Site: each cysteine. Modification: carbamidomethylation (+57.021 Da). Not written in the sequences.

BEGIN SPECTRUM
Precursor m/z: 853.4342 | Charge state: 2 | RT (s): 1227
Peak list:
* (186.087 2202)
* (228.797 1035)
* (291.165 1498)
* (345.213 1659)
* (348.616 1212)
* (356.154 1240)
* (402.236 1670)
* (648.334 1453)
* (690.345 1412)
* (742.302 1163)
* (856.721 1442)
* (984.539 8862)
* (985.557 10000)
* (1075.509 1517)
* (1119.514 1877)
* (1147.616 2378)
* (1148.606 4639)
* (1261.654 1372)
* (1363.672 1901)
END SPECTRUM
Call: ANTGTNYPVRTEGPTK
Reliability: 90%
Other possibilities: none
Formula: C72H116N22O26; Calculated mass: 1704.8431 Da; Protein match: Uncharacterized protein (LMXM_31_2780, E9B357); Position in protein: 100-115; Stretches of unproven order: A1-N2, T3-T5, P8-E12, P14-K16
Ions assigned: 345.213 y3+; 402.236 y4+; 984.539 y9+; 1147.616 y10+; 1261.654 y11+; 186.087 b2+

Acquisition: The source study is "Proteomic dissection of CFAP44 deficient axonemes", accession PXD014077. Material from Leishmania mexicana MHOM/GT/2001/U1103 was analysed. Experimental condition: strain: MHOM/GT/2001/U1103 Cas9 T7; material: flagellar skeletons (axonemes) of promastigotes; genotype: parental (Cas9 T7); extract: detergent- and salt-insoluble flagellar skeleton fraction. Enzyme used for proteolysis: trypsin. Spectra were acquired by HCD fragmentation; the instrument was Q Exactive.